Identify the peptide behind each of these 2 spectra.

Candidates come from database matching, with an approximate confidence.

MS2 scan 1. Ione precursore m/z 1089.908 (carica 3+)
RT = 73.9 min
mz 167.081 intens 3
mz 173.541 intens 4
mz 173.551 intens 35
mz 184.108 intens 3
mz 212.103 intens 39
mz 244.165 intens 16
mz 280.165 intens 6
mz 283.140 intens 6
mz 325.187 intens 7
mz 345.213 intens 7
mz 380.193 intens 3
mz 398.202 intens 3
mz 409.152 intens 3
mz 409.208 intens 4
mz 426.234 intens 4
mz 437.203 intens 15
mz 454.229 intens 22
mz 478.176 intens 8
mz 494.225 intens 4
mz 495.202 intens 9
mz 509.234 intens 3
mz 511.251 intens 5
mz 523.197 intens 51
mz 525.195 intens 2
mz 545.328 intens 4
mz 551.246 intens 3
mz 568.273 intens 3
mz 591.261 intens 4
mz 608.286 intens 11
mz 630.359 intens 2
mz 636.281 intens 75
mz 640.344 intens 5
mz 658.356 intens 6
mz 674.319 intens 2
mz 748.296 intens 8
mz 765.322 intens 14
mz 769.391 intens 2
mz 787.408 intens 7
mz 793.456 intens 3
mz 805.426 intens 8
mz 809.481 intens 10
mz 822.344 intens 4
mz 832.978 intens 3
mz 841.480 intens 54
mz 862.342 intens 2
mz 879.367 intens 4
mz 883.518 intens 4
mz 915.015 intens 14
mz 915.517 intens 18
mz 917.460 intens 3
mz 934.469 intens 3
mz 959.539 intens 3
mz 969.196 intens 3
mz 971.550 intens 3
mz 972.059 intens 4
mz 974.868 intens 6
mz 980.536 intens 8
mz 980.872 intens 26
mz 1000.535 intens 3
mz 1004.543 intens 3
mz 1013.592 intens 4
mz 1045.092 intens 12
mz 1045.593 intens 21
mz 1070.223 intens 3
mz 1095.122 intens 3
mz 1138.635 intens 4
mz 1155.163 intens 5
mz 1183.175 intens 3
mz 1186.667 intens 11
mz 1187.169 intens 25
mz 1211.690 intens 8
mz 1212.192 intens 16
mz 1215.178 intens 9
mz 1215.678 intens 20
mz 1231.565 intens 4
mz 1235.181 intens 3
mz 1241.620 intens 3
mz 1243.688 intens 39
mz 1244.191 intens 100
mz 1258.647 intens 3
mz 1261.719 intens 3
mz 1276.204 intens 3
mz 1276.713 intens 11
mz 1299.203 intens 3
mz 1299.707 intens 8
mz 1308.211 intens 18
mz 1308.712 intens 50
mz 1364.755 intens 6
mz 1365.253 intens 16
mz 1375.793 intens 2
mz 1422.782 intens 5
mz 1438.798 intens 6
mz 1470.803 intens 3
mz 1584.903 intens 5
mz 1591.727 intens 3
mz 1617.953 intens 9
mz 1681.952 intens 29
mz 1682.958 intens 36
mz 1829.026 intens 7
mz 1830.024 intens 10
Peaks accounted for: 244.165 [y2], 345.213 [y3], 545.328 [y5], 1584.903 [y14], 1681.952 [y15], 841.480 [y15++], 1829.026 [y16], 915.015 [y16++], 971.550 [y17++], 1045.092 [y18++], 1186.667 [y21++], 1215.178 [y22++], 1243.688 [y23++], 1308.211 [y24++], 1364.755 [y25++], 980.536 [y27+++], 1617.953 [y15-CH4SO], 809.481 [y15-CH4SO++], 1183.175 [y22-CH4SO++], 1211.690 [y23-CH4SO++], 1235.181 [y23-NH3++], 1276.204 [y24-CH4SO++], 1299.203 [y24-H2O++], 1299.707 [y24-NH3++], 523.197 [b5-NH3], 636.281 [b6-NH3], 765.322 [b7-NH3], 822.344 [b8-NH3], 879.367 [b9-NH3], 212.103 [int GGP], 283.140 [int APN], 325.187 [int PNL], 380.193 [int PAPN], 454.229 [int PNLE], 511.251 [int PNLEG], 568.273 [int PNLEGG], 915.517 [y16++ iso1], 972.059 [y17++ iso1], 980.872 [y27+++ iso1], 1045.593 [y18++ iso1], 1187.169 [y21++ iso1], 1212.192 [y23-CH4SO++ iso1], 1215.678 [y22++ iso1], 1244.191 [y23++ iso1], 1308.712 [y24++ iso1], 1365.253 [y25++ iso1], 1682.958 [y15 iso1], 1830.024 [y16 iso1]
Proposed sequence: C[+57.0215]PAPNLEGGPSVFIFPPNIKDVLM[+15.9949]ISLTPK
Probability: 90%
PTMs: carbamidomethylation on C1 and oxidation on M24 | Theoretical neutral mass: 3266.7083 Da | Backbone bonds with an ion: 14 of 29 | Observed mass: 3266.702 Da

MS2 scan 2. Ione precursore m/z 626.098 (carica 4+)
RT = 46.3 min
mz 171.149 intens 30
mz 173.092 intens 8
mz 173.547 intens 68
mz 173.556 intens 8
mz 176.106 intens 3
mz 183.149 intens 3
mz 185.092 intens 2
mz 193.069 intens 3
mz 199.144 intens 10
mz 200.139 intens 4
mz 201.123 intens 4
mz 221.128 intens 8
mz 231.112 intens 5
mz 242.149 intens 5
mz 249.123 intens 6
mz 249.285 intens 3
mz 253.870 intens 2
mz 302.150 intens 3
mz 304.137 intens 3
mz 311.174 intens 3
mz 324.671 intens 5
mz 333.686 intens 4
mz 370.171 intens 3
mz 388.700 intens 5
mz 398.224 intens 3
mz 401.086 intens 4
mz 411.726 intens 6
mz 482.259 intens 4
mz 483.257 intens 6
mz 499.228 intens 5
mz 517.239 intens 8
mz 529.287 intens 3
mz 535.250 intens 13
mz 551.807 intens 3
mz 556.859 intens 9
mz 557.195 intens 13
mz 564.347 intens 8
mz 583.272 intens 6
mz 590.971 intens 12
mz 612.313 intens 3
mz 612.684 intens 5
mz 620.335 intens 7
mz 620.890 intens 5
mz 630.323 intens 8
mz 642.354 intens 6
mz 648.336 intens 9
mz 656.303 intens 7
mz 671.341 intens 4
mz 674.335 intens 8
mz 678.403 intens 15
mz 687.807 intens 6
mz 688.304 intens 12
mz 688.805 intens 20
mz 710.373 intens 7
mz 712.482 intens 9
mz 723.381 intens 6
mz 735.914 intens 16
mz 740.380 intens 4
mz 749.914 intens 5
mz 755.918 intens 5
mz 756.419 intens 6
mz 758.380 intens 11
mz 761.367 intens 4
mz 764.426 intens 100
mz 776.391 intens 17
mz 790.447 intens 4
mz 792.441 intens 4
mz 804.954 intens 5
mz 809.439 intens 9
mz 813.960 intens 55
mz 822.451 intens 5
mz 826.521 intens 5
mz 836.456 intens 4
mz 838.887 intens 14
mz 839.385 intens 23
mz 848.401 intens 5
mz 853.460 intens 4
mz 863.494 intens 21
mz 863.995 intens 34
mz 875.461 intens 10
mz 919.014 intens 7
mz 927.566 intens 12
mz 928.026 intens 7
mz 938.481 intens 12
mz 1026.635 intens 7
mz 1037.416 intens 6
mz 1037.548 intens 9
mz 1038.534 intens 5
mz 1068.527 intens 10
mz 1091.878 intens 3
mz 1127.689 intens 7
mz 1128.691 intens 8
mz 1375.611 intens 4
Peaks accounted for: 712.482 [y6], 826.521 [y7], 927.566 [y8], 1026.635 [y9], 1127.689 [y10], 564.347 [y10++], 620.890 [y11++], 678.403 [y12++], 735.914 [y13++], 764.426 [y14++], 813.960 [y15++], 863.494 [y16++], 249.123 [b2], 535.250 [b6], 648.336 [b7], 776.391 [b8], 875.461 [b9], 200.139 [y2-H2O], 201.123 [y2-NH3], 755.918 [y14-NH3++], 804.954 [y15-H2O++], 919.014 [y17-NH3++], 231.112 [b2-H2O], 302.150 [b3-H2O], 517.239 [b6-H2O], 630.323 [b7-H2O], 758.380 [b8-H2O], 221.128 [a2], 620.335 [a7], 171.149 [int VV-CO], 173.092 [int TA], 199.144 [int VV], 242.149 [int IQ], 756.419 [y14-NH3++ iso1], 863.995 [y16++ iso1], 1128.691 [y10 iso1]
Proposed sequence: FTASAGIQVVGDDLTVTNPKRIAK
Probability: 99%
PTMs: none | Theoretical neutral mass: 2500.3649 Da | Backbone bonds with an ion: 14 of 23 | Protein: Alpha-enolase (Eno1, P17182) | Observed mass: 2500.363 Da

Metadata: Biological source: Mus musculus. The study tests whether monoclonal anti-citrullinated protein antibodies from rheumatoid arthritis patients are pathogenic or protective in mouse arthritis models. For this dataset, proteins from LPS-stimulated mouse macrophages were immunoprecipitated with biotinylated monoclonal antibodies (E4, the L2 antibody and the E4 mutant) to compare which proteins each antibody binds. Experimental condition: material: macrophage protein extract; treatment: LPS stimulation overnight; dose: 500 ng/ml LPS; extract: immunoprecipitation with biotinylated monoclonal antibody. Cleavage enzyme: trypsin. MS instrument: Orbitrap Fusion Lumos | fragmentation: HCD.